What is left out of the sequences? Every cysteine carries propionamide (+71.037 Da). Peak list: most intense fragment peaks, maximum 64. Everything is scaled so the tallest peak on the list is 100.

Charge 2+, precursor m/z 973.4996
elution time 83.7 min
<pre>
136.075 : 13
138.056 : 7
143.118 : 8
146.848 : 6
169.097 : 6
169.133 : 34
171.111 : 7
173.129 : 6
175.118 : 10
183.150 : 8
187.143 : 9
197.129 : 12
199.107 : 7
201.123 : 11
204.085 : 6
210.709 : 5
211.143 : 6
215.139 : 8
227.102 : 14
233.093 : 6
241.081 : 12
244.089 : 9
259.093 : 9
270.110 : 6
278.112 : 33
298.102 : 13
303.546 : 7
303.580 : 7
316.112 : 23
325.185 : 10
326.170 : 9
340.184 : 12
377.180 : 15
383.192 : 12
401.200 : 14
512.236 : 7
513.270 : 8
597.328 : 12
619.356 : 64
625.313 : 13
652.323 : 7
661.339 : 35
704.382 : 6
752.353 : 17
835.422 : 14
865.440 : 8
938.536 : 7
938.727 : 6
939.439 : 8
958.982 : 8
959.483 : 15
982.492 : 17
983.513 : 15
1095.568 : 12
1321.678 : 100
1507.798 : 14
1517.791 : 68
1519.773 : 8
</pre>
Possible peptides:
* EEGLPVPELFTDPLFSR (prob. 0.99)
Mods: none
Chemical formula: C90H136N20O28
Precursor mass error: +0.7 ppm
Bonds covered: 9 of 16
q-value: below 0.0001
Protein: Peroxisomal carnitine O-octanoyltransferase (CROT, O19094)
Residues: 516-532
Taxon: Bos taurus
Observed mass: 1944.985 Da
Peak assignments: 175.118 (y1); 619.356 (y5); 835.422 (y7); 982.492 (y8); 1095.568 (y9); 1321.678 (y11); 661.339 (y11²⁺); 1517.791 (y13); 259.093 (b2); 316.112 (b3); 625.313 (b6); 652.323 (y11-H2O²⁺); 241.081 (b2-H2O); 298.102 (b3-H2O); 1519.773 (b14-H2O); 143.118 (int GL-CO); 169.133 (int PV-CO); 171.111 (int GL); 183.150 (int LP-CO); 197.129 (int PV); 199.107 (int PE-CO); 211.143 (int LP); 227.102 (int PE); 326.170 (int VPE); 340.184 (int PEL)

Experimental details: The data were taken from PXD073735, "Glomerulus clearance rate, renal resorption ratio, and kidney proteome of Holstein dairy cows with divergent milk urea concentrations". organism=Bos taurus. Conditions of this sample: strain: German Holstein; material: kidney cortex and medulla; medium: total mixed ration, 15% crude protein. Digestion enzyme: trypsin. The mass spectrometer was Q Exactive HF.